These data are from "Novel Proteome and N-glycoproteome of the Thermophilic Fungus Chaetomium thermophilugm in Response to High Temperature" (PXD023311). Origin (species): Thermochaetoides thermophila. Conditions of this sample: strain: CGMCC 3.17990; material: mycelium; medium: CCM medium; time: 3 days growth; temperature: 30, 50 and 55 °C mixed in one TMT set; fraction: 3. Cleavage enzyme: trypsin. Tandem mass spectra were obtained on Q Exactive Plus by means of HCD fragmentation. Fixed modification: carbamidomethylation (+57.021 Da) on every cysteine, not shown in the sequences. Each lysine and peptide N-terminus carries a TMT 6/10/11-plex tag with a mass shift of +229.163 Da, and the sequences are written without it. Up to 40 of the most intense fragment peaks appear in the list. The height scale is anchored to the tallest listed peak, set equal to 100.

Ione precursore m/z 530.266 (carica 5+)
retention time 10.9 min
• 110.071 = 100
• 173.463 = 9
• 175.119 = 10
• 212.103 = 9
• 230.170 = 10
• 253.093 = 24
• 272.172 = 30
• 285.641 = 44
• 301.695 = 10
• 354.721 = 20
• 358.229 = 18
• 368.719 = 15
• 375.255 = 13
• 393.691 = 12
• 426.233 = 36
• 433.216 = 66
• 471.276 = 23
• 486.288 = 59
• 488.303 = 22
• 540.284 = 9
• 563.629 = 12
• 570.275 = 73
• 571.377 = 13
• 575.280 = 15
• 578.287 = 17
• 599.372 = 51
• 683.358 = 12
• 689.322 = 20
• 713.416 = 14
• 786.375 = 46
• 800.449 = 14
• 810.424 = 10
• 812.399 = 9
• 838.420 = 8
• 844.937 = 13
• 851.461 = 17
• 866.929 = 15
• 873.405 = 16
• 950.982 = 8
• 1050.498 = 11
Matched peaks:
  175.12 y1
  433.22 y4
  570.28 y5
  285.64 y5++
  683.36 y6
  812.40 y7
  358.23 b1
  486.29 b2
  599.37 b3
  368.72 b4++
  851.46 b5
  426.23 b5++
  844.94 b14++
  563.63 b14+++
  571.38 a3
  212.10 internal-PN
  253.09 internal-HD
  110.07 imm. H
  230.17 tag ion
Best hit: QQLHDPNSRPGASAM(ox)EIHGNSR - 99%
Molecular formula: C105[13C]4H176N37[15N]O37S | Share of listed intensity explained: 63% | Bond coverage: 11 of 21 | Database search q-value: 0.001 | Order not shown by the fragments: P6-A14, G19-S21